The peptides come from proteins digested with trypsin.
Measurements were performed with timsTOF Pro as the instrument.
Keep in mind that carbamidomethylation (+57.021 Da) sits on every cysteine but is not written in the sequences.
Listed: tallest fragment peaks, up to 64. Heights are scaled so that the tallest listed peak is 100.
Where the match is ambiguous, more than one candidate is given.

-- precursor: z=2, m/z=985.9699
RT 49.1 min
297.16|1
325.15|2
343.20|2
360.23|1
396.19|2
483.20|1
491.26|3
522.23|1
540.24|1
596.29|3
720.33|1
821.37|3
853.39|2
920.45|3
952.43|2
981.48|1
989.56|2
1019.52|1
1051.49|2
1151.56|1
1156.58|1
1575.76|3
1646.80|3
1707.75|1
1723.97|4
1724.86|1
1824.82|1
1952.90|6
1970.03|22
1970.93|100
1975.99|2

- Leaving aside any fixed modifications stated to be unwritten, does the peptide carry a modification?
  Yes, list cyclisation to pyroglutamate on the N-terminus.

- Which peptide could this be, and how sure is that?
  (pyro)-QGGVASGFQHVVTNDMNVK
Match probability: 0.99
Also possible: none close

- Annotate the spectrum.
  [(297.16, "a4"), (325.15, "b4"), (343.20, "y3-NH3"), (360.23, "y3"), (396.19, "b5"), (491.26, "y4"), (522.23, "b7-H2O"), (540.24, "b7"), (720.33, "y6"), (821.37, "y7"), (920.45, "y8"), (952.43, "b10"), (1019.52, "y9"), (1051.49, "b11"), (1156.58, "y10"), (1575.76, "y14"), (1646.80, "y15"), (1707.75, "b17-H2O"), (1824.82, "b18"), (1970.93, "parent")]

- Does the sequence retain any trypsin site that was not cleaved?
  Count: 0.

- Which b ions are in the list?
  b4, b5, b7, b10, b11 and b18.